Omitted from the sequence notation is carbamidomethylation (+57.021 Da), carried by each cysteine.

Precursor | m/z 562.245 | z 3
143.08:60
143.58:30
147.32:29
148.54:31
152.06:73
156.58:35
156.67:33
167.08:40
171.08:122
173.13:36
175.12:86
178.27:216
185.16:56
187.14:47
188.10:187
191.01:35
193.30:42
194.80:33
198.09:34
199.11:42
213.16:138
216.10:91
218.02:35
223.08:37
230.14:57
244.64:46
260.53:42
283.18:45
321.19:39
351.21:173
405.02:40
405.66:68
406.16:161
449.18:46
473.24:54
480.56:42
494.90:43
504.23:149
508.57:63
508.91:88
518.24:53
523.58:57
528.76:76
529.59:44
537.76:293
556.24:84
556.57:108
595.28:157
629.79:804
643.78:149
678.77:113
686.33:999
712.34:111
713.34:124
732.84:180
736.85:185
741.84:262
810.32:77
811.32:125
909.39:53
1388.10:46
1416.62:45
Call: NTLS(+79.97)DEEDLEQRR
How sure: 99%
Mods: phosphorylation on S4
Calculated monoisotopic mass: 1683.7101 Da
Bonds covered: 8 of 12
Residues whose order the peaks leave open: N1-T2, E7-D8, L9-E10, Q11-R12
Explained peaks:
  175.12 y1
  230.14 y3^2
  351.21 y5^2
  473.24 y7^2
  537.76 y8^2
  595.28 y9^2
  678.77 y10^2
  216.10 b2
  528.76 y8-H2O^2
  629.79 y10-H3PO4^2
  686.33 y11-H3PO4^2
  736.85 y12-H3PO4^2
  198.09 b2-H2O
  188.10 a2
  529.59 precursor-H3PO4^3
  556.24 precursor-H2O^3
  556.57 precursor-NH3^3

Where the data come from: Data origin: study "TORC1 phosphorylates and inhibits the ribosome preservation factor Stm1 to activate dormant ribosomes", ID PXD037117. The study's record names Saccharomyces cerevisiae and Homo sapiens. Sample details: extract: phosphopeptides (Fe(III)-IMAC enrichment). MS/MS acquired on Orbitrap Fusion Lumos.